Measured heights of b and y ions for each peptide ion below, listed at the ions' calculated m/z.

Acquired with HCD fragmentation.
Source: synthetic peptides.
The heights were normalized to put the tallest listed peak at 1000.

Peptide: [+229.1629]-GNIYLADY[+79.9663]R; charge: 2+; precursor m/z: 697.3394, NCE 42
  175.119[190] (y1)
  287.192[90] (b1)
  401.235[310] (b2)
  418.149[1000] (y2)
  514.319[310] (b3)
  533.176[40] (y3)
  604.213[40] (y4)
  677.382[290] (b4)
  717.297[30] (y5)
  790.466[110] (b5)
  861.503[40] (b6)
  880.360[50] (y6)
  976.530[130] (b7)
  993.444[20] (y7)
  1107.487[10] (y8)
  1219.560[20] (b8)

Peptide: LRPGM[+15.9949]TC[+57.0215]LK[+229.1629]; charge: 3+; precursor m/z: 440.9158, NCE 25
  245.184[40] (y2(2+))
  270.192[360] (b2)
  286.155[110] (b5(2+))
  325.199[70] (y3(2+))
  336.679[100] (b6(2+))
  375.723[30] (y4(2+))
  376.276[1000] (y1)
  416.694[200] (b7(2+))
  424.267[50] (b4)
  473.236[60] (b8(2+))
  489.360[790] (y2)
  526.278[290] (y7(2+))
  571.302[170] (b5)
  604.328[40] (y8(2+))
  649.390[190] (y3)
  672.350[120] (b6)
  750.438[80] (y4)
  832.380[90] (b7)

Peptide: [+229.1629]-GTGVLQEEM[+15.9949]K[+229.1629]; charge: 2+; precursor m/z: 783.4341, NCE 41
  287.192[280] (b1)
  376.276[450] (y1)
  388.239[260] (b2)
  445.261[600] (b3)
  523.311[60] (y2)
  544.329[1000] (b4)
  652.354[40] (y3)
  657.413[580] (b5)
  781.396[30] (y4)
  785.472[480] (b6)
  909.455[20] (y5)
  914.514[420] (b7)
  1022.539[20] (y6)
  1043.557[330] (b8)

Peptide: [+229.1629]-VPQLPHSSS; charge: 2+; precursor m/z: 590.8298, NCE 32
  106.050[10] (y1)
  193.082[10] (y2)
  280.114[10] (y3)
  329.239[270] (b1)
  417.173[80] (y4)
  451.276[390] (b6(2+))
  494.793[250] (b7(2+))
  514.226[280] (y5)
  538.309[100] (b8(2+))
  554.350[380] (b3)
  627.310[30] (y6)
  667.434[1000] (b4)
  764.487[30] (b5)
  852.421[150] (y8)
  901.546[30] (b6)

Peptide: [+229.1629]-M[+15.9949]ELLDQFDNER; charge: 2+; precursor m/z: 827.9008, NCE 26
  175.119[280] (y1)
  304.162[30] (y2)
  377.206[100] (b1)
  418.204[790] (y3)
  506.248[100] (b2)
  533.231[50] (y4)
  619.332[120] (b3)
  680.300[50] (y5)
  732.416[150] (b4)
  808.358[1000] (y6)
  847.443[510] (b5)
  923.385[160] (y7)
  975.502[80] (b6)
  1036.469[150] (y8)
  1122.570[40] (b7)
  1149.553[160] (y9)
  1237.597[250] (b8)
  1278.596[140] (y10)
  1351.640[20] (b9)
  1480.683[80] (b10)

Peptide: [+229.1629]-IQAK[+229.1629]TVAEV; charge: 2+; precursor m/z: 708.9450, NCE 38
  247.129[10] (y2)
  318.166[20] (y3)
  343.254[610] (b1)
  450.308[330] (b4(2+))
  471.313[330] (b2)
  500.831[770] (b5(2+))
  542.350[170] (b3)
  550.366[1000] (b6(2+))
  585.884[760] (b7(2+))
  650.405[830] (b8(2+))
  875.540[80] (y6)
  899.608[20] (b4)
  946.577[120] (y7)
  1000.656[20] (b5)
  1074.636[210] (y8)
  1099.724[10] (b6)
  1170.761[10] (b7)

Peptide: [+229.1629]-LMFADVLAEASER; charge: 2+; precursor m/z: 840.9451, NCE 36
  175.119[670] (y1)
  304.162[60] (y2)
  343.254[1000] (b1)
  391.194[60] (y3)
  462.231[520] (y4)
  474.295[570] (b2)
  591.273[60] (y5)
  621.363[220] (b3)
  662.310[100] (y6)
  692.400[120] (b4)
  775.394[110] (y7)
  807.427[630] (b5)
  874.463[460] (y8)
  906.496[280] (b6)
  989.490[100] (y9)
  1019.580[150] (b7)
  1060.527[150] (y10)
  1090.617[90] (b8)
  1207.595[150] (y11)
  1219.659[70] (b9)
  1290.697[20] (b10)
  1338.636[150] (y12)

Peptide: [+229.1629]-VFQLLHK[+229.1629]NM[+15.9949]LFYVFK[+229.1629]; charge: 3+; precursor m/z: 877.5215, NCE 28
  329.239[700] (b1)
  376.276[1000] (y1)
  476.307[200] (b2)
  523.344[600] (y2)
  604.366[400] (b3)
  622.413[300] (y3)
  662.929[500] (b7(2+))
  717.450[400] (b4)
  719.950[500] (b8(2+))
  785.476[600] (y4)
  793.468[200] (b9(2+))
  830.534[600] (b5)
  832.486[500] (y9(2+))
  850.010[400] (b10(2+))
  901.015[200] (y10(2+))
  923.544[200] (b11(2+))
  932.544[400] (y5)
  957.557[200] (y11(2+))
  967.593[200] (b6)
  1005.076[200] (b12(2+))
  1045.628[200] (y6)
  1054.610[300] (b13(2+))
  1078.129[100] (y13(2+))
  1151.663[300] (y14(2+))

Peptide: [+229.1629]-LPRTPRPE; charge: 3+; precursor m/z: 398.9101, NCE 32
  245.113[652] (y2)
  249.637[135] (y4(2+))
  298.708[506] (b3(2+))
  343.254[854] (b1)
  349.232[259] (b4(2+))
  401.214[79] (y3)
  426.738[315] (y7(2+))
  475.809[67] (b6(2+))
  498.267[1000] (y4)
  599.315[259] (y5)

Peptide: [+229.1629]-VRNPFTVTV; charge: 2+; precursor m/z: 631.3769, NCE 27
  118.086[10] (y1)
  219.134[300] (y2)
  318.202[30] (y3)
  329.239[20] (b1)
  419.250[10] (y4)
  422.256[90] (b5(2+))
  472.779[210] (b6(2+))
  485.340[20] (b2)
  522.314[670] (b7(2+))
  572.837[1000] (b8(2+))
  599.383[110] (b3)
  663.371[50] (y6)
  843.504[30] (b5)
  944.552[70] (b6)
  1043.620[130] (b7)

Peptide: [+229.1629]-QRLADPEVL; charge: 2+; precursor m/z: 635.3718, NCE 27
  231.170[20] (y2)
  407.243[1000] (b5(2+))
  457.266[160] (y4)
  520.290[120] (b7(2+))
  569.825[230] (b8(2+))
  813.478[130] (b5)
  1039.573[20] (b7)